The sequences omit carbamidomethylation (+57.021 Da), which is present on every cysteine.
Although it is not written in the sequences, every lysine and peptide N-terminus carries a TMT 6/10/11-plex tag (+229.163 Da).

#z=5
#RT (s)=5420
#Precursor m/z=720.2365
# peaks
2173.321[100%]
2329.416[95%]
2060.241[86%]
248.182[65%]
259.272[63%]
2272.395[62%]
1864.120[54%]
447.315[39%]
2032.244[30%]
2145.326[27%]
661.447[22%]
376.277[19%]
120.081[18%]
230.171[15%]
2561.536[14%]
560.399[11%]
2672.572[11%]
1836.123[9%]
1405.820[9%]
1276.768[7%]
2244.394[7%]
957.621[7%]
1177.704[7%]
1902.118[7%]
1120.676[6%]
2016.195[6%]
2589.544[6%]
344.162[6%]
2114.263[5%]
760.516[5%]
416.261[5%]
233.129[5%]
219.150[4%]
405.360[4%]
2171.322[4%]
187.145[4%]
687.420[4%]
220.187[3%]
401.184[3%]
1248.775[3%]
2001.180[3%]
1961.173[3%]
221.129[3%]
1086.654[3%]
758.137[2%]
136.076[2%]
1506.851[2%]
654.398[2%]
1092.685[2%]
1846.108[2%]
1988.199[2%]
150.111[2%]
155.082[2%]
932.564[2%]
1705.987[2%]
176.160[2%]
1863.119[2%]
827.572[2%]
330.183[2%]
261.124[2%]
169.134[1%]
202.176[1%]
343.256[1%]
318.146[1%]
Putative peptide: IKQEYGVETKPVIVGPYTFVTLAK - confident, 99%
Modified residues: only the fixed ones | Formula: C159[13C]16H282N32[15N]4O43 | Monoisotopic mass: 3596.1405 Da | Share of listed intensity explained: 78% | Observed mass: 3596.146 Da
Fragment assignments:
120.081,immonium F
136.076,immonium Y
155.082,int. GP
230.171,intact tag
233.129,int. PY-28
261.124,int. PY
318.146,int. GPY
343.256,b1
376.277,y1
447.315,y2
560.399,y3
654.398,b11(3+)
661.447,y4
687.420,b12(3+)
758.137,b14(3+)
760.516,y5
932.564,b10(2+)
957.621,b4
1092.685,a5
1120.676,b5
1177.704,b6
1248.775,a7
1276.768,b7
1405.820,b8
1506.851,b9
1836.123,a10
1846.108,b10-18
1864.120,b10
1961.173,b11
2032.244,a12
2060.241,b12
2145.326,a13
2173.321,b13
2244.394,a14
2272.395,b14
2329.416,b15
2561.536,a17
2589.544,b17
2672.572,b18-18

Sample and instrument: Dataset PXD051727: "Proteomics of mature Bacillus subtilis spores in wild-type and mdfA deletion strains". Sampled organism(s): Bacillus subtilis PY79. Experimental condition: strain: PY79; material: mature spores; extract: high pH reversed-phase peptide fraction; fraction: 8. The digesting enzyme was trypsin. Spectrometer: Orbitrap Fusion.